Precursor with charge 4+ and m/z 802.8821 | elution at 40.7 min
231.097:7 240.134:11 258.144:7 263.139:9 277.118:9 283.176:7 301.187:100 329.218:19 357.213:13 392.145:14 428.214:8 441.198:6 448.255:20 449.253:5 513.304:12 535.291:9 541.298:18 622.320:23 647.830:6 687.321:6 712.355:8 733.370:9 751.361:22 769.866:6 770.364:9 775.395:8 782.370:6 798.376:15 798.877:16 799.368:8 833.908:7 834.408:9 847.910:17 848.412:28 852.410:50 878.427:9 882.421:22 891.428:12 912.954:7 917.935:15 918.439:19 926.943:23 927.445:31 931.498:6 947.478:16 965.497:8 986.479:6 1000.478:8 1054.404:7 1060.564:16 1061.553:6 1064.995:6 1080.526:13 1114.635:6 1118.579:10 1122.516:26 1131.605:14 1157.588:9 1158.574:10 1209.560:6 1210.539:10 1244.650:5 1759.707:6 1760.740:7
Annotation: 301.187 = y3 +PGK, 448.255 = y4 +F, 535.291 = y5 +S, 622.320 = y6 +S, 751.361 = y7 +E, 852.410 = y8 +T, 965.497 = y9 +I, 1080.526 = y10 +D, 1209.560 = y11 +E, 258.144 = b3 +VTG, 357.213 = b4 +V, 647.830 = b12++, 712.355 = b13++ +E, 769.866 = b14++ +N(deam), 798.376 = b15++ +G, 847.910 = b16++ +V, 891.428 = b17++ +S, 926.943 = b18++ +A, 1000.478 = b19++ +F, 1064.995 = b20++ +E, 1122.516 = b21++ +D, 283.176 = y3-H2O, 834.408 = y8-H2O, 947.478 = y9-H2O, 798.877 = y15-NH3++, 240.134 = b3-H2O, 882.421 = b17-H2O++, 917.935 = b18-H2O++, 918.439 = b18-NH3++, 329.218 = a4, 231.097 = TE internal, 277.118 = FE internal, 392.145 = FED internal, 770.364 = b14++ isotope, 848.412 = b16++ isotope, 927.445 = b18++ isotope
Peptide candidates:
  VTGVKPGFNQHEEN(deam)GVSAFEDITESSFPGK [fairly confident]
Chemical formula: C141H210N36O50
Calculated monoisotopic mass: 3207.4997 Da
Error: -0.1 ppm
Backbone bonds with an ion: 18 of 29
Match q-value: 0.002
Observed mass: 3207.499 Da
Order not fixed by the main ion series: V1-G3, K5-E12, P28-K30

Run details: Peptides were produced with trypsin as the protease. Mass spectrometer used: Q Exactive.